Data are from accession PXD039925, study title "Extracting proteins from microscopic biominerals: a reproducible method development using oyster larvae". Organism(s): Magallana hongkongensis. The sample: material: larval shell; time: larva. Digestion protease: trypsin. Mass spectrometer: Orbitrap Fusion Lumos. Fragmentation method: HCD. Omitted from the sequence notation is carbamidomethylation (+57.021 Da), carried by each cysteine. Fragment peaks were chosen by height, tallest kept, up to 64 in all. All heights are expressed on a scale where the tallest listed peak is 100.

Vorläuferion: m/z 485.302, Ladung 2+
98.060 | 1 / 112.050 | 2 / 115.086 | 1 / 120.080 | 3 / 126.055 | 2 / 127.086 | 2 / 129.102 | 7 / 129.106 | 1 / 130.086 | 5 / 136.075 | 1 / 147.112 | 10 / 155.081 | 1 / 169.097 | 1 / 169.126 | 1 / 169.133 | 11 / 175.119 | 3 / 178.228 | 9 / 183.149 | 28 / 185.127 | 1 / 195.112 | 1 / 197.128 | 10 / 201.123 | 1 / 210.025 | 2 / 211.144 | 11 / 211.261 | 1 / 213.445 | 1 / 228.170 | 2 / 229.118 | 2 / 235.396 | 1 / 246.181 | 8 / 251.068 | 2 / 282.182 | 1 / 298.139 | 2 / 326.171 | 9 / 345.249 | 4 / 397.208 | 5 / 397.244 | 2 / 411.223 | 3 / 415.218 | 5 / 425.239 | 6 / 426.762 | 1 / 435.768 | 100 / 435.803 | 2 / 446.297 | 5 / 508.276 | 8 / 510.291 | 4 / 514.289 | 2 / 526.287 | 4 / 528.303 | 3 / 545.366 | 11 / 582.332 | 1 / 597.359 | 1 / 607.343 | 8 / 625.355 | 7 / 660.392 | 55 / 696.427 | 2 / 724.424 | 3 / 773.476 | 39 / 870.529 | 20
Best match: VPIDVTVVK [99%]
Calculated mass: 968.5906 Da
Intensity explained: 84%
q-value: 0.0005
Stretches of unproven order: none
Fragment assignments:
  435.768 y8^2
  660.392 y6
  773.476 y7
  183.149 internal-PI-CO
  870.529 y8
  169.133 a2
  211.144 internal-PI
  545.366 y5
  147.112 y1
  197.128 b2
  326.171 internal-PID
  607.343 b6-H2O
  246.181 y2
  625.355 b6
  129.102 y1-H2O
  425.239 b4
  446.297 y4
  130.086 y1-NH3
  415.218 internal-DVTV
  526.287 internal-PIDVT
  345.249 y3
  724.424 b7
  696.427 a7
  397.244 a4
  228.170 y2-H2O
  229.118 internal-ID
  426.762 y8-H2O^2
  597.359 a6
  201.123 internal-VT